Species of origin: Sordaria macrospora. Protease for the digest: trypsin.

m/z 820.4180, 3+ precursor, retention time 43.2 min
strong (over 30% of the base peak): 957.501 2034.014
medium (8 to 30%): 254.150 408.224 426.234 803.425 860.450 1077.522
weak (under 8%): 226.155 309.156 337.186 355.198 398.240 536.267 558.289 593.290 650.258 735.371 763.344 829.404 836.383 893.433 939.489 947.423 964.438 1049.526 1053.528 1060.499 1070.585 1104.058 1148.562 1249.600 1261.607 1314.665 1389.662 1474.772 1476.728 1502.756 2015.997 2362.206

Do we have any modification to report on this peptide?
No, none to report.

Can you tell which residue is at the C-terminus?
That is lysine (K).

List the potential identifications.
PGVTAPSGTSKYDQIPGPLGSQSSK
Confidence: very strong, 99%

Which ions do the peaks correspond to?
{"957.501": "y10+", "2034.014": "y20+", "426.234": "b5+", "254.150": "b3+", "803.425": "y8+", "408.224": "b5-H2O+", "860.450": "y9+", "593.290": "y6+", "337.186": "b4-H2O+", "939.489": "y10-H2O+", "2015.997": "y20-H2O+", "226.155": "a3+", "1389.662": "b14+", "1502.756": "b15+", "398.240": "a5+", "1261.607": "b13+", "355.198": "b4+", "1070.585": "y11+", "2362.206": "y24+", "1148.562": "b24-NH3++", "558.289": "internal PSGTSK", "1476.728": "y14+", "536.267": "y5+"}

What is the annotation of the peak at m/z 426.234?
Peak m/z 426.234 -> b5+: the first 5 residues (PGVTA), charge 1+.